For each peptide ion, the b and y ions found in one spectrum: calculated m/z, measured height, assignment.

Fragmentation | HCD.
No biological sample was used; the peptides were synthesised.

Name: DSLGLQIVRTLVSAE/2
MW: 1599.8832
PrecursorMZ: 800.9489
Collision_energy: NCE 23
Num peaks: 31
148.060 49 y1
203.066 3 b2
219.098 28 y2
306.130 100 y3
316.150 6 b3
373.172 13 b4
405.198 43 y4
486.256 28 b5
491.788 2 b9++
518.282 55 y5
542.311 29 b10++
598.854 70 b11++
614.314 15 b6
614.867 2 y11++
643.377 3 y12++
648.388 92 b12++
691.904 56 b13++
699.919 5 y13++
727.398 31 b7
775.431 30 y7
826.467 18 b8
874.499 31 y8
982.568 11 b9
987.583 22 y9
1083.616 9 b10
1115.642 39 y10
1196.700 40 b11
1228.726 5 y11
1285.747 19 y12
1295.768 86 b12
1382.800 8 b13

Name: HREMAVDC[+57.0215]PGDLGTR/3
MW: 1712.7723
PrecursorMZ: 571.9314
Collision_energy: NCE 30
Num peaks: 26
175.119 3 y1
277.629 4 b4++
294.167 3 b2
313.147 18 b5++
333.188 10 y3
358.190 49 y7++
362.682 13 b6++
420.195 60 b7++
423.210 1 b3
438.206 9 y8++
446.272 27 y4
500.210 27 b8++
548.737 2 b9++
554.250 5 b4
561.299 11 y5
577.247 2 b10++
618.321 30 y6
625.287 21 b5
634.761 5 b11++
715.373 100 y7
724.356 14 b6
788.864 2 y14++
839.383 41 b7
875.404 13 y8
990.431 12 y9
999.414 12 b8

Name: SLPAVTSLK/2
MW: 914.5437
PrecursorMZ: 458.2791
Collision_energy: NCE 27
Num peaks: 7
147.113 2 y1
201.123 8 b2
358.221 100 y7++
448.277 3 y4
547.345 7 y5
618.382 7 y6
715.435 36 y7

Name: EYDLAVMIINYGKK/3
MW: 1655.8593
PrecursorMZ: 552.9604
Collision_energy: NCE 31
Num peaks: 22
147.113 12 y1
275.208 4 y2
293.113 4 b2
305.171 1 y5++
332.229 12 y3
361.713 6 y6++
408.140 4 b3
418.255 18 y7++
483.776 68 y8++
495.293 18 y4
533.310 60 y9++
568.828 94 y10++
609.336 47 y5
625.370 31 y11++
682.884 47 y12++
691.330 6 b6
722.420 100 y6
764.416 4 y13++
835.504 82 y7
966.544 90 y8
1065.613 18 y9
1136.650 10 y10